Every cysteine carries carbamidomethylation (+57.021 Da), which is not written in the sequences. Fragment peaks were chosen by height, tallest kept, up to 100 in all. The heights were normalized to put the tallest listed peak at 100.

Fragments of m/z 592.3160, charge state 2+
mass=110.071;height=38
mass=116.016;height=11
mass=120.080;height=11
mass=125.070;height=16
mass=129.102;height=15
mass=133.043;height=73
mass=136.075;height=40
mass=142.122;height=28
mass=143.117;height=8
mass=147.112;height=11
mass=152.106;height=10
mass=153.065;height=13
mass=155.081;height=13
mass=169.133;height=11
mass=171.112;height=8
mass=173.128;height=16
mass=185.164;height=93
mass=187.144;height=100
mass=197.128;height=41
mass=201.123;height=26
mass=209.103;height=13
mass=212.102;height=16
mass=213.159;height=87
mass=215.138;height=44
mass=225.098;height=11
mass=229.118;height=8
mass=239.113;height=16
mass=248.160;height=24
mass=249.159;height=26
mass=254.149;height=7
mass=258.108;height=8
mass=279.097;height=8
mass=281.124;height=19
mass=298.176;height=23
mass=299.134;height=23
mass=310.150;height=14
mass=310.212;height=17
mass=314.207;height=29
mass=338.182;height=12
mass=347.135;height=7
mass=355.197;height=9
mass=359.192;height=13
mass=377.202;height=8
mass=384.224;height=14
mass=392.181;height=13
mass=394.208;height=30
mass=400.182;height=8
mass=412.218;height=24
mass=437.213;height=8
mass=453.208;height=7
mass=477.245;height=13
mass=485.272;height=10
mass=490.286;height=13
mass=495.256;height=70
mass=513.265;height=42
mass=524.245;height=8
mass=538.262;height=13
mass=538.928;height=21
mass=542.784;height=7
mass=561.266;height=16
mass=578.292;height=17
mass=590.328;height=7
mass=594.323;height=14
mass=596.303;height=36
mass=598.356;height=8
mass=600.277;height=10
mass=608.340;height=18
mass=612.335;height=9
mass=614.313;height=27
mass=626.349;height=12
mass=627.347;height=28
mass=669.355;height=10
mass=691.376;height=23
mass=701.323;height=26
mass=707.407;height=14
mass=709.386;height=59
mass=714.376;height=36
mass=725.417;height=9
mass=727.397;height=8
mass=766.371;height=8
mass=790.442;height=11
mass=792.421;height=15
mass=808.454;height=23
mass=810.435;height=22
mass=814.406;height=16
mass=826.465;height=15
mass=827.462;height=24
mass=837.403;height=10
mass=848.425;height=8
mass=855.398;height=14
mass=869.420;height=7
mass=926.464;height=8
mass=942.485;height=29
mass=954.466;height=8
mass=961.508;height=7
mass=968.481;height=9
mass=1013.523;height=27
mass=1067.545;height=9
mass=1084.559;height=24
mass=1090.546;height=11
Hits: {"VAADLSHIETK": 0.90}
PTMs: none
Chemical formula: C51H86N14O18
Calculated monoisotopic mass: 1182.6245 Da
Precursor error: -5.9 ppm
Source protein: Malate dehydrogenase, mitochondrial (MDH2, P40926)
Residues: 64-74
Organism: Homo sapiens
Measured neutral mass: 1182.617 Da
Specificity: one end was not made by the enzyme
Fragment annotation: Imm-H 110.071 | y6 714.376 | y8 942.485 | y5 627.347 | y9 1013.523 | y7 827.462 | y2 248.160 | y10 1084.559 | y7-NH3 810.435 | y1-H2O 129.102 | y3-H2O 359.192 | y4 490.286 | y1 147.112 | y3 377.202 | b2 171.112 | a2 143.117 | y10 2+ 542.784

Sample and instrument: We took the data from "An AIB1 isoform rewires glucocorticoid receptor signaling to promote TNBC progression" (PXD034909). Organism of origin: Homo sapiens. The sample: strain: HEK-293T; material: cells; genotype: transient overexpression of murine AIB1 exon 5 skipped isoform (AIB1∆5); time: 24 h after transfection; treatment: pull-down with anti-AIB1 antibody; extract: AIB1 immunoprecipitate. Proteolytic enzyme: trypsin. MS2 spectra: HCD, acquired on Orbitrap Fusion Lumos.